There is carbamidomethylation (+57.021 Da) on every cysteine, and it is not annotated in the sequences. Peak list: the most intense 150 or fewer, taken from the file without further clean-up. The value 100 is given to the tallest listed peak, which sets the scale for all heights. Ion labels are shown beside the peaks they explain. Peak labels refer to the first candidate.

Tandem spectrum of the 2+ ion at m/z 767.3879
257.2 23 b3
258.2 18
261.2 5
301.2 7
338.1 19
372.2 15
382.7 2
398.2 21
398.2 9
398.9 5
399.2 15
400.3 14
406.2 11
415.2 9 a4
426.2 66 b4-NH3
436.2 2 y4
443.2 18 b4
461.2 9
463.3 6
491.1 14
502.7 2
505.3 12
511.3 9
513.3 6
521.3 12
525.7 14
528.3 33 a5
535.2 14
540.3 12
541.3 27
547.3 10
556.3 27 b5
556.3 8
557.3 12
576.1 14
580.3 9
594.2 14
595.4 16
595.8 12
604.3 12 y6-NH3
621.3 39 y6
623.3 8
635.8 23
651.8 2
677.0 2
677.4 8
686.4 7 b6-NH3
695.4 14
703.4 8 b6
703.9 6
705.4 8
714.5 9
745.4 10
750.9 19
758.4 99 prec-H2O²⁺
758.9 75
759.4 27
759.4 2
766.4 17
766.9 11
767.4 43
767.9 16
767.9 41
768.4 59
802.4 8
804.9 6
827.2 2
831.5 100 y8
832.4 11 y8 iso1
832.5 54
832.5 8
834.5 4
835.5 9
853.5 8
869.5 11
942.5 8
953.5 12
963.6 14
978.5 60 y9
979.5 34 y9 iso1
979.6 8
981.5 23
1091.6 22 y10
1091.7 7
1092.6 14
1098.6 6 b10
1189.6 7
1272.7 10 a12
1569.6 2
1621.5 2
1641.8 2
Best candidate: QAGWIFPIANSDSK - 0.90
Modifications: none
Calculated mass: 1532.7623 Da
Share of listed intensity explained: 37%
Bonds covered: 6 of 13
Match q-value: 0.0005
From protein: Vacuolar basic amino acid transporter VSB1 (VSB1, P53273)
Position in protein: 436-449
Precursor neutral mass: 1532.761 Da
Order not shown by the fragments: Q1-G3, P7-I8, A9-N10, S11-K14

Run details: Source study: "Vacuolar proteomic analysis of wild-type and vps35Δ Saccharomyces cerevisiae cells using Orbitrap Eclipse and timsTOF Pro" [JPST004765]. This one is from Saccharomyces cerevisiae. Vacuoles isolated from stationary-phase yeast cells; label-free LC-MS/MS acquired on Orbitrap Eclipse and timsTOF Pro for cross-validation. Recorded for this sample: strain: BY4741; material: isolated vacuoles; genotype: wild type; time: stationary phase. Enzyme used for proteolysis: trypsin. The fragment scans are low resolution (about ±0.5 m/z).